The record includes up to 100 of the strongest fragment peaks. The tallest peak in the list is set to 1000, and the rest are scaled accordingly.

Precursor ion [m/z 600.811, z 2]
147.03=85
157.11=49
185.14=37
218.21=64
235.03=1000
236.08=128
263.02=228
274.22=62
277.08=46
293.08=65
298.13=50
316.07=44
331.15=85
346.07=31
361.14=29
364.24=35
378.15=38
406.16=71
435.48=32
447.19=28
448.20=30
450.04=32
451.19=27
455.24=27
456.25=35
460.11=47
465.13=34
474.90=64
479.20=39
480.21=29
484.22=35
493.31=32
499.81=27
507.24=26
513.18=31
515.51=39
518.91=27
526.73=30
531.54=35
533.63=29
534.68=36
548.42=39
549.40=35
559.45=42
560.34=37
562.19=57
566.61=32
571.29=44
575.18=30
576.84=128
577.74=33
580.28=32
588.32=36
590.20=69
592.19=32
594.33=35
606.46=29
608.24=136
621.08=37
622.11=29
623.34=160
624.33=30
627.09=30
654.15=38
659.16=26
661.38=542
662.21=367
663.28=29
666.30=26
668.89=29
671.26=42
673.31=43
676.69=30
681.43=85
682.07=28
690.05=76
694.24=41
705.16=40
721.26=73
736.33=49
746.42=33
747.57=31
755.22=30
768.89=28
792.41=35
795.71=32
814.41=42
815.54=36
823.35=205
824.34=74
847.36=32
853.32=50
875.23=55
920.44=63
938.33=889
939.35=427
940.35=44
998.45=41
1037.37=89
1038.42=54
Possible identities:
1. YVDSLYEIAK (confidence 99%)
Mods: none; Share of listed intensity explained: 46%; Backbone bonds with an ion: 9 of 9; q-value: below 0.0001; From protein: ATP synthase subunit delta (atpH, D6GTQ7); Location: 9-18; Species: Filifactor alocis; Neutral mass: 1199.607 Da
Annotated peaks:
- 235.03: a2
- 938.33: y8
- 939.35: y8+i
- 263.02: b2
- 823.35: y7
- 623.34: y5
- 1037.37: y9
- 147.03: y1
- 331.15: y3
- 824.34: y7+i
- 218.21: y2
- 920.44: y8-H2O
- 1038.42: y9+i
- 736.33: y6
- 460.11: y4
- 378.15: b3
- 465.13: b4
- 624.33: y5+i
- 447.19: b4-H2O

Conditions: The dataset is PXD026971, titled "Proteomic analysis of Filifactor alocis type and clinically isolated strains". Sample species: Filifactor alocis. Plate-grown cells (FAA, anaerobic, 3 days) suspended in PBS, digested with PreOmics iST kit; nano-LC C18 (EASY-Spray) 110 min gradient, Orbitrap Fusion DDA, HCD ion trap MS/MS; pooled reference sample for Progenesis label-free quantification. The sample: material: cells; medium: fastidious anaerobe agar; time: 3 days; extract: tryptic digest (PreOmics iST). The proteins underwent trypsin digestion. Spectra from Orbitrap Fusion, fragmentation method HCD. Fragment m/z values are accurate only to about 0.5.